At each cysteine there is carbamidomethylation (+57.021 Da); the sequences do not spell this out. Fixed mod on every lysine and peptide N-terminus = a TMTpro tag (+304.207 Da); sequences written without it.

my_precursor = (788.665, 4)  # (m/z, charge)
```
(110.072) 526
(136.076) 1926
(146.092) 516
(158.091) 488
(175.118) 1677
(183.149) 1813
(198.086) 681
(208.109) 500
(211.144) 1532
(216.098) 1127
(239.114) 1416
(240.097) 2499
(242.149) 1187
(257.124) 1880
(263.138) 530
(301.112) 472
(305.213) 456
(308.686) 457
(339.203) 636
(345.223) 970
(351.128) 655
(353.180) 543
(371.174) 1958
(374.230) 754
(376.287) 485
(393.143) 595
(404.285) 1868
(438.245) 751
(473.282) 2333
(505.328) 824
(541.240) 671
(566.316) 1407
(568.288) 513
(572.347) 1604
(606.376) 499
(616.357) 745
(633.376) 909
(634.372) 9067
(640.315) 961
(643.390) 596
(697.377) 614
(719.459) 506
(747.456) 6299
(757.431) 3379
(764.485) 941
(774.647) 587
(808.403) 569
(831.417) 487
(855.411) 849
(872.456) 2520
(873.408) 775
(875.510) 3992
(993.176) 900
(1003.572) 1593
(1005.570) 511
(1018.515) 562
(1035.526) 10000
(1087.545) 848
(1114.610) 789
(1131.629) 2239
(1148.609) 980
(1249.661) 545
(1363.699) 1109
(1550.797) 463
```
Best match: VTELQQQPLCTSVNTIYDNAVQGLR
Certainty: high, 99%
Mods: only the fixed ones
Molecular formula: C129[13C]7H224N36[15N]2O45S
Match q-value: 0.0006
From protein: Leucine-rich repeat-containing protein 59 (LRRC59, Q96AG4)
Position in protein: 268-292
Measured neutral mass: 3150.631 Da
Order not shown by the fragments: P8-V13, G23-L24
Peak assignments:
y1 175.118
y3 345.223
y4 473.282
y5 572.347
y6 643.390
y7 757.431
y8 872.456
y9 1035.526
y10 1148.609
y11 1249.661
y12 1363.699
b1 404.285
b2 505.328
b3 634.372
b4 747.456
b5 875.510
b6 1003.572
b7 1131.629
y1-NH3 158.091
b3-H2O 616.357
b7-NH3 1114.610
a1 376.287
a3 606.376
a4 719.459
int(PL-CO) 183.149
int(NT-H2O) 198.086
int(PL) 211.144
int(NT) 216.098
int(LQ) 242.149
int(QQ) 257.124
int(DNA) 301.112
int(QPL) 339.203
int(PLC) 371.174
immonium Y 136.076
whole tag 305.213

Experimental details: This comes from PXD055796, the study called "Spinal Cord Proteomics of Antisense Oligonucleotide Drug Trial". The sample originates from Homo sapiens. Recorded for this sample: run type: fraction series; material: spinal cord tissue; extract: high-pH reversed-phase peptide fraction; fraction: 87. Digestion protease: trypsin. Which instrument and fragmentation? Orbitrap Astral and HCD.